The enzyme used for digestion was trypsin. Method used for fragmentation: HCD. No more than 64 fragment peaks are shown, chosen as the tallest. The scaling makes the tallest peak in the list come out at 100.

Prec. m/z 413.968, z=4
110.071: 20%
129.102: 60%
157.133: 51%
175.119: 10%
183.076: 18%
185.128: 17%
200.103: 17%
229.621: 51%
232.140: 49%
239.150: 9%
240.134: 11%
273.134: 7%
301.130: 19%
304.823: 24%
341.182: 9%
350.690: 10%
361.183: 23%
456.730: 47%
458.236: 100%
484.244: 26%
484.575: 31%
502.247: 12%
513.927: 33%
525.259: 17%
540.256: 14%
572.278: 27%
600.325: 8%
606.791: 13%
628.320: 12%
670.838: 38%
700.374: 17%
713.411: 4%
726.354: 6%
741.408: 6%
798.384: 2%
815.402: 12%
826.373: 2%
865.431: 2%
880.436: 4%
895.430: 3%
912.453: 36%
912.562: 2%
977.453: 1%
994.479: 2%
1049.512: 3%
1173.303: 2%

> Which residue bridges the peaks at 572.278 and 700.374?
The peaks are 128.096 apart, matching lysine (K) with residue mass 128.095.

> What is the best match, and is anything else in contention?
  LAQKYHPDKNPEGR (secure, 99%)

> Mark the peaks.
y4 458.236, a2 157.133, y4++ 229.621, y2 232.140, y8++ 456.730, y11++ 670.838, y8 912.453, y13+++ 513.927, y5 572.278, y8+++ 304.823, y3 361.183, H immonium 110.071, int YH 301.130, int AQ 200.103, y9++ 525.259, b2 185.128, y6 700.374, y10++ 606.791, y7 815.402, y1 175.119, y6++ 350.690, int PDK 341.182, int YH-CO 273.134, y12-NH3++ 726.354, b6 741.408, a6 713.411, y8-NH3 895.430, y9 1049.512